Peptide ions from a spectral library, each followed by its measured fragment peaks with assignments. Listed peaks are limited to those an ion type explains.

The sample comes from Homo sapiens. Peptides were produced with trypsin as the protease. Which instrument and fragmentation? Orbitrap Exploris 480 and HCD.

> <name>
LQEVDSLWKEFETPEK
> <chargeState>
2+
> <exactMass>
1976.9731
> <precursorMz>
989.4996
m/z (Th)  rel. int.  label
120.081  806  immonium F
129.102  407  y1-H2O
130.086  225  y1-NH3
147.113  425  y1
159.091  158  immonium W
225.123  258  b2-NH3
242.150  909  b2
276.156  234  y2
371.195  553  b3
373.208  999  y3
474.257  359  y4
750.379  233  y6
861.414  153  y7-H2O
879.406  290  y7
971.472  204  b8
980.473  252  parent-H2O 2+
1007.508  332  y8
1193.584  583  y9
1306.662  246  y10
1393.705  318  y11
1504.712  179  b12
1508.727  533  y12
1607.817  220  y13
1736.847  389  y14
//
Confidence in the match: 0.90

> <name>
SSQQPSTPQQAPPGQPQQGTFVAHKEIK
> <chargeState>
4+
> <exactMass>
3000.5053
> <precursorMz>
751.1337
m/z (Th)  rel. int.  label
120.081  80  immonium F
129.102  182  y1-H2O
130.086  70  y1-NH3
147.113  92  y1
175.072  59  b2
226.119  221  int QP
257.124  146  int QQ
283.141  75  int PGQ
285.120  77  b3-H2O
303.131  56  b3
354.179  206  int QQP
380.193  152  int PPGQ
425.216  90  int PQQA
431.189  190  b4
511.253  66  int PSTPQ
517.336  51  y4
605.303  47  int PPGQPQ
621.334  231  y17 3+
654.395  79  y5
698.313  57  b7-H2O
716.314  102  b7
725.430  52  y6
741.904  200  y13 2+
824.497  40  y7
834.450  49  y15 2+
882.975  177  y16 2+
922.493  62  y17-H2O 2+
931.500  999  y17 2+
941.432  47  b9
967.021  66  y18 2+
1129.632  87  y10
1482.803  127  y13
//
Confidence in the match: 0.99